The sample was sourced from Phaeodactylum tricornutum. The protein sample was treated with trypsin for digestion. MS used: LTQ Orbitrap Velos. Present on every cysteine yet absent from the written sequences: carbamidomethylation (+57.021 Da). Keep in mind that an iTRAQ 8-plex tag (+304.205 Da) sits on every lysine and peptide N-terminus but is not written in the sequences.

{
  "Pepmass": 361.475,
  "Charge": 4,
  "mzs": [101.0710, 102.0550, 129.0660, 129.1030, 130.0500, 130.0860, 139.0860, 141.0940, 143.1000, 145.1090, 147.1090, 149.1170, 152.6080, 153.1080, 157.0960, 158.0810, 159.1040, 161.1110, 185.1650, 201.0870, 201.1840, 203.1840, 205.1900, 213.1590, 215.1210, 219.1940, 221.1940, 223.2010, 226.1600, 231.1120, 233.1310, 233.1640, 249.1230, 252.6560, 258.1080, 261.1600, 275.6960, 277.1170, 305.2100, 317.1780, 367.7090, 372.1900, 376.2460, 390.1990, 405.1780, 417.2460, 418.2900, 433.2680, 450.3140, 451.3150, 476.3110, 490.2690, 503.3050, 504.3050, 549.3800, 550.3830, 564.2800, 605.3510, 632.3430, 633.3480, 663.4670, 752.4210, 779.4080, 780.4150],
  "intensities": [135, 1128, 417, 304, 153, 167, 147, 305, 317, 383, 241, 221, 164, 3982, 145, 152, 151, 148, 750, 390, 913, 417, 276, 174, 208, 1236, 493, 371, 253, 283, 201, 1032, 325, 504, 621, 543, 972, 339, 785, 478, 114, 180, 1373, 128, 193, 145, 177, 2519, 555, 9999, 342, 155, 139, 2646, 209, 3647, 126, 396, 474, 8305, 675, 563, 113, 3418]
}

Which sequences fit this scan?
{"AGAEFLVK": "99%"}

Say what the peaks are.
451.3150 y(1); 633.3480 b(4); 550.3830 y(2); 780.4150 b(5); 504.3050 b(3); 433.2680 b(2); 376.2460 b(1); 102.0550 imm(E); 233.1640 FL-CO internal; 275.6960 y(2)++; 305.2100 tag ion; 185.1650 LV-CO internal; 663.4670 y(3); 258.1080 GAE internal; 752.4210 a(5); 261.1600 FL internal; 129.0660 GA internal; 605.3510 a(4); 201.0870 AE internal; 476.3110 a(3); 277.1170 EF internal; 249.1230 EF-CO internal; 226.1600 y(1)++; 372.1900 EFL-H2O internal; 213.1590 LV internal; 101.0710 GA-CO internal; 390.1990 EFL internal

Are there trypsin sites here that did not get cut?
None present.

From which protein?
NAD(P)-binding domain-containing protein (PHATRDRAFT_47152, B7G2N7), residues 238 to 245.

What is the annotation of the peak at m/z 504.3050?
The ion at m/z 504.3050 is b(3), corresponding to the first 3 residues (AGA), charge 1+.

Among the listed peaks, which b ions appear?
b1, b2, b3, b4 and b5.